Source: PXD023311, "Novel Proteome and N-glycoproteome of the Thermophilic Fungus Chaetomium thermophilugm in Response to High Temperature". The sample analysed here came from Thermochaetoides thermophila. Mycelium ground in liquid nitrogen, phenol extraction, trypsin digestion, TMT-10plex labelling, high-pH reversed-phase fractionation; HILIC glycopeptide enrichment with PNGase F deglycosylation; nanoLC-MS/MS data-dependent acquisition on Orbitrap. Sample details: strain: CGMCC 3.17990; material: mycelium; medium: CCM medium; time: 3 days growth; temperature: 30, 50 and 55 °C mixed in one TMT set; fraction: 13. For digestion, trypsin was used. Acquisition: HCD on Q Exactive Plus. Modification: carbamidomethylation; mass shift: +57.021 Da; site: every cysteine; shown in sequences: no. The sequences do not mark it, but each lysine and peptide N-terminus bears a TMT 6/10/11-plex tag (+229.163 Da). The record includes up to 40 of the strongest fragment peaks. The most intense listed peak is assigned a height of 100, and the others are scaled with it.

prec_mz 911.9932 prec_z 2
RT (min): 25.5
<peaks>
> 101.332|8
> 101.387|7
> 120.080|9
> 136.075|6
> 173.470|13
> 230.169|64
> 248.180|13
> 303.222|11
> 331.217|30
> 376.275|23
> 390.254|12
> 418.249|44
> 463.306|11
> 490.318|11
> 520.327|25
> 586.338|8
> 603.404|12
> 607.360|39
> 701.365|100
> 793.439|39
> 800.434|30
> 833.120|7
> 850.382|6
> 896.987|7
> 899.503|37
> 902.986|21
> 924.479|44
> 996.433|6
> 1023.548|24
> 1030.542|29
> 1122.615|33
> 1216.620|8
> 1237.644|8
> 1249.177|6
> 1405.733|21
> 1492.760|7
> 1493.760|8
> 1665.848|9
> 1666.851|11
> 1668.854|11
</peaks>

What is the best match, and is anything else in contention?
TSPADVVMWSGSK, confident, 99%

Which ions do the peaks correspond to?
{"cleaved tag": 230.169, "a1": 303.222, "b1": 331.217, "y1": 376.275, "a2": 390.254, "b2": 418.249, "y2": 463.306, "y3": 520.327, "b4": 586.338, "y4": 607.360, "b5": 701.365, "y5": 793.439, "b6": 800.434, "b7": 899.503, "precursor-H2O^2": 902.986, "y6": 924.479, "y7": 1023.548, "b8": 1030.542, "y8": 1122.615, "b9": 1216.620, "y9": 1237.644, "y11": 1405.733, "y12": 1492.760, "y12 13C": 1493.760}